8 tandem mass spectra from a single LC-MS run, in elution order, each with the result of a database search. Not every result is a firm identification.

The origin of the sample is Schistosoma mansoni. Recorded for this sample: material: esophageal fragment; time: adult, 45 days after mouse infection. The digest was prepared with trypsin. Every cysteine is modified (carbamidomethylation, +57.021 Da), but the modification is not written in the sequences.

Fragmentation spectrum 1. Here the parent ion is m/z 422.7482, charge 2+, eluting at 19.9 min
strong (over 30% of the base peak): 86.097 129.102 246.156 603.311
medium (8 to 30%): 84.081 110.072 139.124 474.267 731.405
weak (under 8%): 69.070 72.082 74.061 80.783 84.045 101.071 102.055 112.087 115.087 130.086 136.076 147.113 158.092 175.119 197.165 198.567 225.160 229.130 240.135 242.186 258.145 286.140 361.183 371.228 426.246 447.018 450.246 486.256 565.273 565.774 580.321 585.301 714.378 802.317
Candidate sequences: {"IKELDAR": "probable"}
Peak labels: 84.045 Imm-E-H2O | 84.081 Imm-K-NH3 | 86.097 Imm-L/I | 102.055 Imm-E | 112.087 Imm-R-NH3 | 158.092 y1-NH3 | 175.119 y1 | 225.160 b2-NH3 | 229.130 y2-NH3 | 240.135 internal KE-H2O | 242.186 b2 | 246.156 y2 | 258.145 internal KE | 361.183 y3 | 371.228 b3 | 474.267 y4 | 486.256 internal KELD | 585.301 y5-H2O | 603.311 y5 | 714.378 y6-NH3 | 731.405 y6

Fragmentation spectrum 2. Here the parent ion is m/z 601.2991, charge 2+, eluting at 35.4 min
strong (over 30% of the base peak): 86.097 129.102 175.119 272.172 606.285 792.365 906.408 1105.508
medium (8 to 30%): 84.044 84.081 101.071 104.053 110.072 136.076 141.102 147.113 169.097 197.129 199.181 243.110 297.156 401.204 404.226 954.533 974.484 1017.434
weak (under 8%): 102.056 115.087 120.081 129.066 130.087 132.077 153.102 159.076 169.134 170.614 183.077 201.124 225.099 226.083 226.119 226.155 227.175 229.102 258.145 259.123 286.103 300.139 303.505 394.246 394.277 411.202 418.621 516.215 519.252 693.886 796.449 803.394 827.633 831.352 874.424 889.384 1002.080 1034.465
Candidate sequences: {"VPMASESIDPR": "uncertain"}
Peak labels: 84.044 Imm-E-H2O | 86.097 Imm-L/I | 102.056 Imm-E | 104.053 Imm-M | 169.134 a2 | 175.119 y1 | 197.129 b2 | 272.172 y2 | 300.139 internal PMA | 516.215 internal PMASE | 803.394 y7 | 874.424 y8

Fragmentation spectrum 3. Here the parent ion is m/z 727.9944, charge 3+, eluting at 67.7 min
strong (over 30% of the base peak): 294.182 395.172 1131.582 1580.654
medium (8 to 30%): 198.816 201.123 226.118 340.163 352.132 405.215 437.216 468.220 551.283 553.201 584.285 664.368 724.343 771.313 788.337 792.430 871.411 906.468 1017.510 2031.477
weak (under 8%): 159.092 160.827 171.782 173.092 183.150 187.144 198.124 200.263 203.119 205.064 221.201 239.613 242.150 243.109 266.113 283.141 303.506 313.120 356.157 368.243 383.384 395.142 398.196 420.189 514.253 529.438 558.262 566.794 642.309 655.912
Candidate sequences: unassigned

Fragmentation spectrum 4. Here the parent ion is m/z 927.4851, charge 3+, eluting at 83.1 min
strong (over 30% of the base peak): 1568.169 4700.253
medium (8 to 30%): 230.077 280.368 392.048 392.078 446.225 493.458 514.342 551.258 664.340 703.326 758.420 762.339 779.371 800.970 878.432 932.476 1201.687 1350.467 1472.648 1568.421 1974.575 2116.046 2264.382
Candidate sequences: no reliable match

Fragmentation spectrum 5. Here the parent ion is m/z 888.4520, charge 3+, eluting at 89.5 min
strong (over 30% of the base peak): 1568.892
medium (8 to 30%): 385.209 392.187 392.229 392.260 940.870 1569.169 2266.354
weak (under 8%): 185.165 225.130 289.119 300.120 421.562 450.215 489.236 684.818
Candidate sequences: no peptide assigned

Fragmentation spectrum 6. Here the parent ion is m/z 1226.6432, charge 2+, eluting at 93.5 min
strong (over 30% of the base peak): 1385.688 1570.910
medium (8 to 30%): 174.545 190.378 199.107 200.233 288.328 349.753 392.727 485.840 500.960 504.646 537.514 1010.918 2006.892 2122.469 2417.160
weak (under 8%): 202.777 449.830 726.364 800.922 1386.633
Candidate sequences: none found

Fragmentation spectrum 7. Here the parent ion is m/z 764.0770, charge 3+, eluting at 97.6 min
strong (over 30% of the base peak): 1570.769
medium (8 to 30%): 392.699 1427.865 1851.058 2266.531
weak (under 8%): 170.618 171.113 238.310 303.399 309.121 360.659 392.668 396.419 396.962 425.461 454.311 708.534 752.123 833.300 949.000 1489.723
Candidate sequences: none found

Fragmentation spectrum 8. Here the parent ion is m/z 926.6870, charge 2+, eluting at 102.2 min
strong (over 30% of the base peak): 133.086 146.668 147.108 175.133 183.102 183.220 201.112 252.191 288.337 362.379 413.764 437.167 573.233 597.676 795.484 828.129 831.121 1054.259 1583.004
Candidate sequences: unassigned